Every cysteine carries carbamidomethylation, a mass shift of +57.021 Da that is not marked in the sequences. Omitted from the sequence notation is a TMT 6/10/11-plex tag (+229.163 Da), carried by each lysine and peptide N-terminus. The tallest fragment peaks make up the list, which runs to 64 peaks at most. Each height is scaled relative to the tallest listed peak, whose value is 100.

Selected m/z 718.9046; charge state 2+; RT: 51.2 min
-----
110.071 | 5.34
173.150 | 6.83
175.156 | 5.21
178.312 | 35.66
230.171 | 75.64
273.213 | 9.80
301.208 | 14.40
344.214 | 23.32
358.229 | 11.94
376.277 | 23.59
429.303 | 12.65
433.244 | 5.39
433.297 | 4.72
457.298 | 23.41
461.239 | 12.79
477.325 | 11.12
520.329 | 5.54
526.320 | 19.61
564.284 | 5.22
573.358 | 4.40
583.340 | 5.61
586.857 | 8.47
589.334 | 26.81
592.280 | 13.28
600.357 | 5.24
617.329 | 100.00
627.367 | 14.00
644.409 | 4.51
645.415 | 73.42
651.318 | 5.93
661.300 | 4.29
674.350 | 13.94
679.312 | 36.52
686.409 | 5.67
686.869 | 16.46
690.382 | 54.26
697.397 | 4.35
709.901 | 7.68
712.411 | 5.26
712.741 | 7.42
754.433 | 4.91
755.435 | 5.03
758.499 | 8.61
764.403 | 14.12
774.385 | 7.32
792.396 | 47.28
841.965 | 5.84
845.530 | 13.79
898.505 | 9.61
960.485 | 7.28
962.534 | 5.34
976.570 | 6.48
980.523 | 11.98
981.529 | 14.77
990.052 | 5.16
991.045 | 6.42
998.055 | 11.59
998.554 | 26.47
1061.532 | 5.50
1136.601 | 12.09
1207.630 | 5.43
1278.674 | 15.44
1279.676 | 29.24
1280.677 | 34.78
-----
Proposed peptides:
- ACMSLPATK: 99%
Molecular formula: C56[13C]8H111N13[15N]2O17S2
Calculated mass: 1435.7933 Da
Error: +0.9 ppm
Share of listed intensity explained: 40%
Bonds covered: 7 of 8
Measured neutral mass: 1435.795 Da
Stretches of unproven order: P6-A7
Peak identities:
ion	m/z
whole tag	230.171
a1	273.213
b1	301.208
y1	376.277
a2	433.244
b2	461.239
y2	477.325
a3	564.284
b3	592.280
y4	645.415
a4	651.318
b4-H2O	661.300
b4	679.312
prec-H2O(2+)	709.901
y5	758.499
a5	764.403
b5-H2O	774.385
b5	792.396
y6	845.530
b7	960.485
y7	976.570
b8	1061.532
y8	1136.601
Apparently also in the isolation window: QLEASGKPESFSGK (3+), giving y2 433.297, y3 520.329, b3 600.357, y5 754.433, y7 980.523

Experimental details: The sample was sourced from Arabidopsis thaliana. Experimental condition: strain: Col-4; material: seedlings; genotype: wild type; medium: half-strength Murashige and Skoog, 1% sucrose, agar; fraction: 5. Digestion protease: trypsin. Instrument: Orbitrap Fusion Lumos, HCD.